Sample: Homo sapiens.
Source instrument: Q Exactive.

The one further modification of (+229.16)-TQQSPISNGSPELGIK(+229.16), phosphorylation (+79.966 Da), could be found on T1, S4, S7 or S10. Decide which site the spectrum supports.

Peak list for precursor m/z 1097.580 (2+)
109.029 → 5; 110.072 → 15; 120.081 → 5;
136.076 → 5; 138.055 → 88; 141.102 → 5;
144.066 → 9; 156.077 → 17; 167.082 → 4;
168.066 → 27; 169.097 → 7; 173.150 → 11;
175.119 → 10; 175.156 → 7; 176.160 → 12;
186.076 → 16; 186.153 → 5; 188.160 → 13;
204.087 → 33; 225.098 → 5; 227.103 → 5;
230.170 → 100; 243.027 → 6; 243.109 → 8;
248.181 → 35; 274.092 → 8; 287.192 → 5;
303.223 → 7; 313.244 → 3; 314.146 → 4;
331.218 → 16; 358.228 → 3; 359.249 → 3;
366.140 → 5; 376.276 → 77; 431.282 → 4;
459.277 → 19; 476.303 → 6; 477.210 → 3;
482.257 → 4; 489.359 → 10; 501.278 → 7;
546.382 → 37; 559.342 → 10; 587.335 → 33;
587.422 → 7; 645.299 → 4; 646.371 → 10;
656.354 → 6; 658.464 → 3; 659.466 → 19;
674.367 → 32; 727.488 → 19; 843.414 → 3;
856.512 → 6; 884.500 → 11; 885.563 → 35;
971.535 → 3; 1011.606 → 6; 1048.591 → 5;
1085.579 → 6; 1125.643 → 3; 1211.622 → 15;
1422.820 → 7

The ion evidence from b7 at 971.535 and b8 at 1085.579 matches a modified S10 and not a modification on S7. The signal assigned to b4 at 674.367, b6 at 884.500 and b8 at 1085.579 is compatible with S10 and not with S4. Ion(s) b2 at 459.277, b3 at 587.335 and b4 at 674.367: match for S10, no match for T1. Position of the modification: S10. Written out: (+229.16)-TQQSPISNGS(+79.97)PELGIK(+229.16).

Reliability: 99%
Labelled peaks: 230.170 -> cleaved tag, 303.223 -> a1, 331.218 -> b1, 359.249 -> y1-NH3, 376.276 -> y1, 431.282 -> a2, 459.277 -> b2, 489.359 -> y2, 546.382 -> y3, 559.342 -> a3, 587.335 -> b3, 646.371 -> a4, 656.354 -> b4-H2O, 659.466 -> y4, 674.367 -> b4, 856.512 -> a6, 884.500 -> b6, 885.563 -> y6, 971.535 -> b7, 1011.606 -> y8-H3PO4, 1048.591 -> parent-H3PO4^2+, 1085.579 -> b8, 1125.643 -> y9-H3PO4, 1211.622 -> b10-H3PO4, 1422.820 -> y12-H3PO4